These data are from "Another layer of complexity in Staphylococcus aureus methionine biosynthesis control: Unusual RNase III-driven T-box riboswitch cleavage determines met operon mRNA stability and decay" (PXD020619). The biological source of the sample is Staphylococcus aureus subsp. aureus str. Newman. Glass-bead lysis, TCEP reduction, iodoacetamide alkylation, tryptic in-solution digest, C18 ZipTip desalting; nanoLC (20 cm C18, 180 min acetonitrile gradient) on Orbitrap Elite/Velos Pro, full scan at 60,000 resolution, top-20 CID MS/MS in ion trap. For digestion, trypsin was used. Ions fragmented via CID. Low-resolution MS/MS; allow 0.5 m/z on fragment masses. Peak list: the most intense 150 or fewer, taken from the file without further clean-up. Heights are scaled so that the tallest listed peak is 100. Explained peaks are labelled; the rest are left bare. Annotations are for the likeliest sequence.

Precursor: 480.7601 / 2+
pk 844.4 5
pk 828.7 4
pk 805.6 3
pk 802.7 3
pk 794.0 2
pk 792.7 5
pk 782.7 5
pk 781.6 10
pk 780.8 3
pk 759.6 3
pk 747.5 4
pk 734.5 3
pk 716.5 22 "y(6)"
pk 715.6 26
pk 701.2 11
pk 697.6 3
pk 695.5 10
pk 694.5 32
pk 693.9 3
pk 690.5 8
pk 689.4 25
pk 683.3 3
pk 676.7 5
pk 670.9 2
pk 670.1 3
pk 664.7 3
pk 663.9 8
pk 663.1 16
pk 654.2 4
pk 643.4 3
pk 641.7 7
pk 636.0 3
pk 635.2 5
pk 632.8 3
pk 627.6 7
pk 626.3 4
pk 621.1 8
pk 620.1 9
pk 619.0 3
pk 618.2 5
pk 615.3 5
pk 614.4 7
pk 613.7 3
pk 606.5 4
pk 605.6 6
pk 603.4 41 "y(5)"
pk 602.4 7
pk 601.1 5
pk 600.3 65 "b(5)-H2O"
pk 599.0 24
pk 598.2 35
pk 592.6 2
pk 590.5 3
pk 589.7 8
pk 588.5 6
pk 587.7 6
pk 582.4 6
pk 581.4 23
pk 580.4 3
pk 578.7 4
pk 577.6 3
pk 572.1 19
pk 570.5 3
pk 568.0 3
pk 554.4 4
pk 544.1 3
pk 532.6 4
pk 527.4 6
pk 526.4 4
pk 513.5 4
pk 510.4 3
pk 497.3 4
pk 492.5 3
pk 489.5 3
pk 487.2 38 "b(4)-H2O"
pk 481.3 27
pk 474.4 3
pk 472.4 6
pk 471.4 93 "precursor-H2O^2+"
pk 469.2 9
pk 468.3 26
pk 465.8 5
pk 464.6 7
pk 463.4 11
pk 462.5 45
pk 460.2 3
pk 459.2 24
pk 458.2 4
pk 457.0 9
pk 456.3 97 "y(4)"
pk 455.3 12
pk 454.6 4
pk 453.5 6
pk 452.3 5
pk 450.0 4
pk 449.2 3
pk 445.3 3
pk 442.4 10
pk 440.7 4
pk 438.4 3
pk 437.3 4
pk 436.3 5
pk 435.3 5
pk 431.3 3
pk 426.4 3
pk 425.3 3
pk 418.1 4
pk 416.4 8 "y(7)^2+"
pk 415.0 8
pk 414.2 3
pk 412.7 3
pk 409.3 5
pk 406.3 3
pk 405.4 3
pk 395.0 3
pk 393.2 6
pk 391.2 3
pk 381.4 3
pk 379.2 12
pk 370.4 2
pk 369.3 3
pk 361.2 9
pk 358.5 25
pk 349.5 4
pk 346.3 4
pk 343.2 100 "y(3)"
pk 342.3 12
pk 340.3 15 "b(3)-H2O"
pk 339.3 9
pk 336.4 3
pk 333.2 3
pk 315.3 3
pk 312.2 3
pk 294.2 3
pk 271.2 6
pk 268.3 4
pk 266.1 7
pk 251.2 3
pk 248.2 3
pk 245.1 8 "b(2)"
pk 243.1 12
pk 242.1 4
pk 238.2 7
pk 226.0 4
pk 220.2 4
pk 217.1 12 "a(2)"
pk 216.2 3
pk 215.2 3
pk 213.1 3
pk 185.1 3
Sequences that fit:
  EDLFITSK[Label:13C(6)15N(2)] (prob. 0.99)
Molecular formula: C37[13C]6H69N7[15N]2O15
Calculated monoisotopic mass: 959.5055 Da
Matched intensity: 34%
Backbone bonds with an ion: 5 of 7
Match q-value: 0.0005
Organism: Staphylococcus aureus
Order not shown by the fragments: T6-K8